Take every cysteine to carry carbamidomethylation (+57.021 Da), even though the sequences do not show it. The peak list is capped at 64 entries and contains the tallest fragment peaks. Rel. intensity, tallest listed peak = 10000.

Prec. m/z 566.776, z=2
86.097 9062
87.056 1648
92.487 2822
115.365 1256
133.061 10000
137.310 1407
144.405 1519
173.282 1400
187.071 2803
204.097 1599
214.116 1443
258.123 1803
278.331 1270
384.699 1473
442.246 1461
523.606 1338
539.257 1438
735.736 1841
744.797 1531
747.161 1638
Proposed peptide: AWMDQIIAAN
Certainty: 90%
Molecular formula: C50H77N13O15S; Backbone bonds with an ion: 3 of 9; Order not shown by the fragments: A1-W2, M3-A8
Peaks accounted for:
86.097 9062 (L/I immonium)
87.056 1648 (N immonium)
92.487 2822 (?)
115.365 1256 (?)
133.061 10000 (y1+)
137.310 1407 (?)
144.405 1519 (?)
173.282 1400 (?)
187.071 2803 (y2-NH3+)
204.097 1599 (y2+)
214.116 1443 (?)
258.123 1803 (b2+)
278.331 1270 (?)
384.699 1473 (?)
442.246 1461 (?)
523.606 1338 (?)
539.257 1438 (?)
735.736 1841 (?)
744.797 1531 (?)
747.161 1638 (?)

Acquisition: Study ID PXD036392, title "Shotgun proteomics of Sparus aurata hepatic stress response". Sample source (organism): Sparus aurata. Sample conditions: material: liver; trial: net handling; time: 45 days. Proteins were cut into peptides with trypsin. Mass spectrometer used: Q Exactive.